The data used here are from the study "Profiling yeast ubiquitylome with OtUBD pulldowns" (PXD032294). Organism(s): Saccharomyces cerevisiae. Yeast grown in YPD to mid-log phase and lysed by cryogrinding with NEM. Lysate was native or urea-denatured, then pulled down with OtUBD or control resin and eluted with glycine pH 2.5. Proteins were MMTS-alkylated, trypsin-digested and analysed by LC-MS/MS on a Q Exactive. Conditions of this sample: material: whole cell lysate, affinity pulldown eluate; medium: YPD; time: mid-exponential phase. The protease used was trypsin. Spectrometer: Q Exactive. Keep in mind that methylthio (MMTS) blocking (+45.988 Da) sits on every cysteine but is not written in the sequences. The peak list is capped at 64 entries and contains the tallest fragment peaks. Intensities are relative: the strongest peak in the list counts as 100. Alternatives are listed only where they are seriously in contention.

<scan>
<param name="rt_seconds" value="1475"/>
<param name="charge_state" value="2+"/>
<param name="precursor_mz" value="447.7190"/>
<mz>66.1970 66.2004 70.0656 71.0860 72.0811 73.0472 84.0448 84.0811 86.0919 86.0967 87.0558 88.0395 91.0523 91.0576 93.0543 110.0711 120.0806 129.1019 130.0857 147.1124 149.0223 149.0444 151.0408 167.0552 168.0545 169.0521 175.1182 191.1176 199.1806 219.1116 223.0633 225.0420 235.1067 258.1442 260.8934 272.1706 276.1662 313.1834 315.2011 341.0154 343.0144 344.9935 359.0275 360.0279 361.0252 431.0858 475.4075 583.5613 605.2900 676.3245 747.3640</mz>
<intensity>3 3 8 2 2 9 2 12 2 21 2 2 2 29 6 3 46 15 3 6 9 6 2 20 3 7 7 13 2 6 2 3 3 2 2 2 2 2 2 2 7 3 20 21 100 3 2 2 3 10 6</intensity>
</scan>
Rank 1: FAANDTQK (confidence 0.98)
Modified residues: none; Elemental formula: C38H59N11O14; Calculated monoisotopic mass: 893.4243 Da; Error: -0.9 ppm; Share of listed intensity explained: 28%; Backbone bonds with an ion: 4 of 7; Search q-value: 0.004; Protein: Probable dipeptidyl peptidase 3 (YOL057W, Q08225); Residues: 277-284; Neutral mass: 893.423 Da; Stretches of unproven order: N4-Q7
Fragment assignments: 84.0448 [imm Q-NH3] | 84.0811 [imm K-NH3] | 87.0558 [imm N] | 88.0395 [imm D] | 120.0806 [imm F] | 129.1019 [y1-H2O+] | 130.0857 [y1-NH3+] | 147.1124 [y1+] | 191.1176 [a2+] | 219.1116 [b2+] | 258.1442 [y2-NH3+] | 605.2900 [y5+] | 676.3245 [y6+] | 747.3640 [y7+]